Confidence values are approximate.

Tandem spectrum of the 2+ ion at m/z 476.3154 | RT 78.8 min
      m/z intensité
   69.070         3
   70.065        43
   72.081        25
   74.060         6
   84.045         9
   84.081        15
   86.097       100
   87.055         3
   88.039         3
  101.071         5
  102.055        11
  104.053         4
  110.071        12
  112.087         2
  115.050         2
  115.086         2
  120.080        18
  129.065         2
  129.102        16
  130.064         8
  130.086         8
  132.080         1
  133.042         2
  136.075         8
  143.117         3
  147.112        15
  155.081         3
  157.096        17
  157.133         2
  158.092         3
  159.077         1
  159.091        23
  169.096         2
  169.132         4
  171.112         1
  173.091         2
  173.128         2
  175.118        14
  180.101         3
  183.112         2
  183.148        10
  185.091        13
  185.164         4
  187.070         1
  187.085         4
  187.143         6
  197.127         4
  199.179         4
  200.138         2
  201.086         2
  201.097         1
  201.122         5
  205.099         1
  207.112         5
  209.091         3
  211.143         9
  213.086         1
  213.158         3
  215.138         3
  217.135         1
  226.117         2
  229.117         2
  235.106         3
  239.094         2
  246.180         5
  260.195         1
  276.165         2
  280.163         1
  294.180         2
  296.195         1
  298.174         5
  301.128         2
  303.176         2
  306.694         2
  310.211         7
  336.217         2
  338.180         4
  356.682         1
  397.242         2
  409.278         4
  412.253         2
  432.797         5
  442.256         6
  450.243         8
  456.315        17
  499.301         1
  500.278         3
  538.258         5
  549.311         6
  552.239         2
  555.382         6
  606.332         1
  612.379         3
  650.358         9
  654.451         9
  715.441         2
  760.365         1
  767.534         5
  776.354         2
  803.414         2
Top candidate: SPIVVPLVK
Probability: 0.99
Next best: none found
Molecular formula: C46H82N10O11 | Mass error: -0.2 ppm | Bonds covered: 7 of 8 | Protein match: Nuclear receptor-binding protein (NRBP1, A0A671V3F5) | Location: 426-434 | Order not fixed by the main ion series: P6-L7
Annotated peaks: [(86.097, "imm L/I"), (70.065, "imm P"), (72.081, "imm V"), (456.315, "y4"), (157.096, "a2"), (129.102, "y1-H2O"), (84.081, "imm K-NH3"), (147.112, "y1"), (185.091, "b2"), (183.148, "PI-CO internal"), (211.143, "PI internal"), (654.451, "y6"), (130.086, "y1-NH3"), (310.211, "PIV internal"), (555.382, "y5"), (767.534, "y7"), (432.797, "y8^2"), (246.180, "y2"), (298.174, "b3"), (409.278, "PIVV internal"), (185.164, "IV-CO internal"), (197.127, "VP internal"), (169.132, "VP-CO internal"), (213.158, "IV internal"), (397.242, "b4"), (296.195, "VVP internal"), (280.163, "b3-H2O")]

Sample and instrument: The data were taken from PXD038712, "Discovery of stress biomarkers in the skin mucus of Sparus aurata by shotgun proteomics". The specimen is from Sparus aurata. The sample: material: skin mucus; treatment: hypoxia. The digesting enzyme was trypsin. What were the spectra measured on? Q Exactive.